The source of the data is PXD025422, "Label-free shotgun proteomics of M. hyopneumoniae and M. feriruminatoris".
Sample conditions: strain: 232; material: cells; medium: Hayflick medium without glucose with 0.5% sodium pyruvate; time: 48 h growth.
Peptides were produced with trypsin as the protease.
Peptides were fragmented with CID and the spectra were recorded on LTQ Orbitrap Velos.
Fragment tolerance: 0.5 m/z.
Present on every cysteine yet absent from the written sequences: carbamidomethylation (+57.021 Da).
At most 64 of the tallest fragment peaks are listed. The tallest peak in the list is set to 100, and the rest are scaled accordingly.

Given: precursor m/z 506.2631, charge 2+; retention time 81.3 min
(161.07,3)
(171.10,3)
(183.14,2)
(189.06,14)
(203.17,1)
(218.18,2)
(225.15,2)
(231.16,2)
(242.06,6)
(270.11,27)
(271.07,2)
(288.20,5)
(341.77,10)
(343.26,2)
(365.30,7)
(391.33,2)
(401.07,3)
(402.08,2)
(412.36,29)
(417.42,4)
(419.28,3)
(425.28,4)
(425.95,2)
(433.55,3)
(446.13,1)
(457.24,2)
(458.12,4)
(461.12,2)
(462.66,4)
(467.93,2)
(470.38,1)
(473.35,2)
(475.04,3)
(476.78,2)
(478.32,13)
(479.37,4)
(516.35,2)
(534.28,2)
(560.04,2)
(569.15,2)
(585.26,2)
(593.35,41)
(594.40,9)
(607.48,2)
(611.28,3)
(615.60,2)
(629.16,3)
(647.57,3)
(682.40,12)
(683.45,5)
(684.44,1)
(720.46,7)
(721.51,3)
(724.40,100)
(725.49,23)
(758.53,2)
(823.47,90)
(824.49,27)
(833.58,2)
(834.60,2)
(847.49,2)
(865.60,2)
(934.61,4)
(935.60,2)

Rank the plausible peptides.
STVMDLFAK
Estimated confidence: 0.99

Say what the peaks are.
y(6) = 724.40; y(7) = 823.47; y(5) = 593.35; y(7) 2+ = 412.36; y(7) 13C = 824.49; b(3)-H2O = 270.11; y(6) 13C = 725.49; b(2) = 189.06; y(4) = 478.32; y(5) 13C = 594.40; y(3) = 365.30; b(3) = 288.20; y(4) 13C = 479.37; b(4) = 419.28; b(2)-H2O = 171.10; a(2) = 161.07; b(8)-H2O = 847.49; b(5) = 534.28; y(2) = 218.18